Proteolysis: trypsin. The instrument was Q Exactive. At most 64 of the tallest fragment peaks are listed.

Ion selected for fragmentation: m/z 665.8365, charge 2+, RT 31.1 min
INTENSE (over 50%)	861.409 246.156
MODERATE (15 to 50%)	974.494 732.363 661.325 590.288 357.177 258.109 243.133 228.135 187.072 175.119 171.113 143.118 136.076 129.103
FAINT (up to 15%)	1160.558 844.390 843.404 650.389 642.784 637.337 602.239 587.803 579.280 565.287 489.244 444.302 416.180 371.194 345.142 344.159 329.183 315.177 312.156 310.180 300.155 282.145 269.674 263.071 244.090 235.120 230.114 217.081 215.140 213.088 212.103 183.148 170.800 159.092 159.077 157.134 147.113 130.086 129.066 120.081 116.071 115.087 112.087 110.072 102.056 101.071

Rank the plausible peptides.
VAGEIEAATGADAR 99%

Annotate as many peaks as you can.
246.16 is y2 | 861.41 is y9 | 732.36 is y8 | 171.11 is b2 | 974.49 is y10 | 661.33 is y7 | 258.11 is int AGE | 175.12 is y1 | 187.07 is int GE | 143.12 is a2 | 228.14 is b3 | 357.18 is b4 | 590.29 is y6 | 243.13 is int EI | 129.07 is int AG | 1160.56 is y12 | 843.40 is y9-18 | 300.16 is int GEI | 329.18 is a4 | 489.24 is y5 | 102.06 is imm(E) | 159.08 is int TG | 215.14 is int EI-28 | 230.11 is int ATG | 371.19 is int AGEI | 345.14 is int TGAD | 282.15 is int GEI-18 | 112.09 is imm(R-17) | 344.16 is y3-17 | 212.10 is int ATG-18 | 101.07 is int AG-28

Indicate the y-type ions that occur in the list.
y1, y2, y5, y6, y7, y8, y9, y10 and y12.

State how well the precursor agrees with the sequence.
From the calculated m/z, 665.8335, an error of +4.5 ppm follows.